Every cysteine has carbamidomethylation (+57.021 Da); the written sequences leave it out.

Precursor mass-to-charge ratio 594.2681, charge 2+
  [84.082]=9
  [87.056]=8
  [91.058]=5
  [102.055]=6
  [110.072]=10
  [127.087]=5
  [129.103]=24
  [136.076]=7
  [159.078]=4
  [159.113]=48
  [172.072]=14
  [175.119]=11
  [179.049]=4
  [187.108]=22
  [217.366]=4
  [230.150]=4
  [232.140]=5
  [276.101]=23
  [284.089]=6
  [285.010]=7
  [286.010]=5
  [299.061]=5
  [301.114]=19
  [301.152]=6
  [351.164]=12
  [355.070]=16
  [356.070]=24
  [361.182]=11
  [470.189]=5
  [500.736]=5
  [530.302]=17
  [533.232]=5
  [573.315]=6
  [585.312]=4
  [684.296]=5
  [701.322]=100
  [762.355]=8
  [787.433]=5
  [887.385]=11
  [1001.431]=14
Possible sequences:
- SVNGEPAGDEGR: 99%
Formula: C46H74N16O21
Calculated mass: 1186.5214 Da
Precursor error: +0.2 ppm
Intensity explained: 59%
Order not fixed by the main ion series: S1-V2, G4-E5, P6-A7, G8-D9
Peak annotations: y1 +R = 175.119, y2 +G = 232.140, y3 +E = 361.182, y5 +GD = 533.232, y7 +PA = 701.322, y7++ = 351.164, y9 +GE = 887.385, y10 +N = 1001.431, b2 +SV = 187.108, b3 +N = 301.152, y7-NH3 = 684.296, b5-NH3 = 470.189, a2 = 159.113, NG internal = 172.072, NGE internal = 301.114, imm. N = 87.056, imm. E = 102.055

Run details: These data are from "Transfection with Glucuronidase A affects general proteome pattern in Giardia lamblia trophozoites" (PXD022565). This one is from Giardia duodenalis assemblage B. Recorded for this sample: strain: WBC6; material: trophozoites; genotype: wild type (untransfected); medium: modified TYI-S-33. Peptides were generated by digestion with trypsin. The mass spectrometer used was Q Exactive HF, with HCD as the fragmentation method.